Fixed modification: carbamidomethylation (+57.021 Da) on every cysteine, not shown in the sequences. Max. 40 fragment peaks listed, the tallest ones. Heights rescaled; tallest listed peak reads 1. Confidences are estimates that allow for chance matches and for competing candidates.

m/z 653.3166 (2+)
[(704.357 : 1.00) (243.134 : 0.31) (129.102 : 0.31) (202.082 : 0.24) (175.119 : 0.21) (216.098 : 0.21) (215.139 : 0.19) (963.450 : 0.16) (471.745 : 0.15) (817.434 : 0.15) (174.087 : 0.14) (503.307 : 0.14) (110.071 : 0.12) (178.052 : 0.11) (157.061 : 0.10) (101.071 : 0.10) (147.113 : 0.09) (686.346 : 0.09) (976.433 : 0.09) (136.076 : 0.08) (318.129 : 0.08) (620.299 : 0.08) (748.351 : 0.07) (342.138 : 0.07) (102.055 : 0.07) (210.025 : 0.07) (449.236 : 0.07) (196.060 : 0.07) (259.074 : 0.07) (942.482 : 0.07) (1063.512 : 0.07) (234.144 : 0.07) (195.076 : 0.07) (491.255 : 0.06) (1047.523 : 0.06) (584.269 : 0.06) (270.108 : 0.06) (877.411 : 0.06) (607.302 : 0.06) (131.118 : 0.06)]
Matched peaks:
Q immonium	101.071
E immonium	102.055
y(1)-H2O+	129.102
y(1)+	147.113
a(2)+	174.087
b(2)+	202.082
y(2)+	234.144
b(4)-H2O+	342.138
y(4)+	449.236
b(6)-H2O+	584.269
y(6)+	607.302
y(7)-H2O+	686.346
y(7)+	704.357
y(8)+	817.434
y(10)+	1047.523
Sequences that fit:
1. NSGTELPGTSQSK	high
Molecular formula: C52H88N16O23
Calculated mass: 1304.6208 Da
Precursor error: -1.7 ppm
Explained intensity: 48%
Bond coverage: 8 of 12
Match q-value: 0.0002
Order not fixed by the main ion series: N1-S2, T4-E5, G8-T9, S10-Q11

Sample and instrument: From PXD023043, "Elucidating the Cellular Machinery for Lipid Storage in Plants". Sample organism: Nicotiana benthamiana. Experimental condition: material: leaf GFP affinity capture eluate; extract: GFP-Trap pull-down, in-gel trypsin digest. Proteolytic enzyme: trypsin. MS used: Q Exactive.